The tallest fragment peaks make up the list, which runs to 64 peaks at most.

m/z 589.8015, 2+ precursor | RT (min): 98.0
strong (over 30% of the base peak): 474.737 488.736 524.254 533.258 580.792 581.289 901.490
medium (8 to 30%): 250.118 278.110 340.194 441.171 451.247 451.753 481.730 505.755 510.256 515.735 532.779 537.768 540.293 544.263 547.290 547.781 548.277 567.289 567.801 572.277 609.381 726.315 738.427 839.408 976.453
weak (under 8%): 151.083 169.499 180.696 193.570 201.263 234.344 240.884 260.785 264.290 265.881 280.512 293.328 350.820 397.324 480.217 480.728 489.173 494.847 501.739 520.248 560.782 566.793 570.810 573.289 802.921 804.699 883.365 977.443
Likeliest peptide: NYYERIHAL
Confidence: 99%
Molecular formula: C54H79N15O15
Calculated mass: 1177.5880 Da
Precursor error: +0.4 ppm
Matched intensity: 57%
Cleavages seen: 8 of 8
Protein match: SLAM family member 5 (CD84, Q9UIB8)
Protein positions: 80-88
Neutral mass: 1177.588 Da
Stretches of unproven order: none
Marked peaks:
y3	340.19
y5	609.38
y6	738.43
y7	901.49
y7^2+	451.25
y8^2+	532.78
b2	278.11
b3	441.17
b5	726.32
b6	839.41
b7	976.45
b7^2+	488.74
b8^2+	524.25
b7-NH3^2+	480.22
b8-NH3^2+	515.74
a2	250.12
parent-H2O^2+	580.79
parent-NH3^2+	581.29

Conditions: Taxon: Homo sapiens. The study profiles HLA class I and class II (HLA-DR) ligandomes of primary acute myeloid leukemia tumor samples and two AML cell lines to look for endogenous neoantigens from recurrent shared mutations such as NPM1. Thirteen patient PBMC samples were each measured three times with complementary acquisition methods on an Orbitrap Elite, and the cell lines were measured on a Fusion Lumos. Proteolytic digestion was not part of the sample preparation. Tandem mass spectra were obtained by CID.